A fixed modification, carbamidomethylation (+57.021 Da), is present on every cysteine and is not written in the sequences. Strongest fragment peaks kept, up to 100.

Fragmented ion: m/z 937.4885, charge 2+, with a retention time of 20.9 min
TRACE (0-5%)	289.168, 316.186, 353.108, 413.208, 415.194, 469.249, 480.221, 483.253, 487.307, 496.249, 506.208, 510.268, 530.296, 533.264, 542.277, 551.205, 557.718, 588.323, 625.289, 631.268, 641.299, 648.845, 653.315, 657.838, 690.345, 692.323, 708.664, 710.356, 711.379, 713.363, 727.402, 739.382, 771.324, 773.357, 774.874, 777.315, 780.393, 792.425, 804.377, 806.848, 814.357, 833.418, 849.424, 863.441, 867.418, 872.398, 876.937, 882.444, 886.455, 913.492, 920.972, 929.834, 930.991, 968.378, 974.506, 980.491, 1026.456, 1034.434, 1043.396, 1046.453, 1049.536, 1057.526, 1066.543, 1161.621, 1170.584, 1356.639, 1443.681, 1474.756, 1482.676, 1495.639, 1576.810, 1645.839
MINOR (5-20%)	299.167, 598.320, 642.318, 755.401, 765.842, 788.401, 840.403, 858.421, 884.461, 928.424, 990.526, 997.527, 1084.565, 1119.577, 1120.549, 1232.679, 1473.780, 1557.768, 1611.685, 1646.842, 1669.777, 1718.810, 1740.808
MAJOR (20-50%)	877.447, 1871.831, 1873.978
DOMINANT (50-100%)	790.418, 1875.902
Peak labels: 530.296 = y4, 790.418 = y6 +PY, 877.447 = y7 +S, 990.526 = y8 +L, 1119.577 = y9 +E, 1474.756 = y12 +NQI, 788.401 = y13(2+) +T, 1646.842 = y14 +A, 299.167 = b3 +NIA, 642.318 = b6 +TNQ, 755.401 = b7 +I, 997.527 = b9 +EL, 1084.565 = b10 +S, 496.249 = b5-H2O, 625.289 = b6-NH3, 867.418 = b8-NH3, 980.491 = b9-NH3, 1066.543 = b10-H2O, 727.402 = a7, 1873.978 = precursor, 415.194 = internal ATNQ
Matches:
- NIATNQIELSPYLQNR (prob. 0.99)
Calculated mass: 1872.9694 Da
Bond coverage: 9 of 15
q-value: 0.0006
Observed mass: 1872.962 Da
Specificity: one end was not made by the enzyme

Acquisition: Digestion protease: trypsin. Note that the instrument was timsTOF Pro.